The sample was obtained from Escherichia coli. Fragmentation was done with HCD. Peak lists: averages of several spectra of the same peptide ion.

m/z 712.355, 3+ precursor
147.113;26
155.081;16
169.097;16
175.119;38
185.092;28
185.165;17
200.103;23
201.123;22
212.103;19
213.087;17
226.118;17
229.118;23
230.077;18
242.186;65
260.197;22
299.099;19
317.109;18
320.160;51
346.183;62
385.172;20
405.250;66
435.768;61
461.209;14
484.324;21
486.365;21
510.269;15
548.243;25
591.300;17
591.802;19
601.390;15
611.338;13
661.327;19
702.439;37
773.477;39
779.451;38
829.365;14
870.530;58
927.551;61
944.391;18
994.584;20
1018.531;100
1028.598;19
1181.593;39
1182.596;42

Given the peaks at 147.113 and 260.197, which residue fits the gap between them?
Gap 113.084: leucine or isoleucine (L/I), residue mass 113.084.

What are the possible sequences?
DPNSTKADDYTGPATDLLLK (confidence 0.99)

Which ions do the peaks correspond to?
242.19 → y_2-H2O
435.77 → y_8++
927.55 → y_9
870.53 → y_8
773.48 → y_7
702.44 → y_6
185.09 → a_2
147.11 → y_1
260.20 → y_2
486.37 → y_4
385.17 → internal PATD
1028.60 → y_10
944.39 → b_9
226.12 → internal GPA
213.09 → b_2
601.39 → y_5
829.37 → b_8
611.34 → internal PATDLL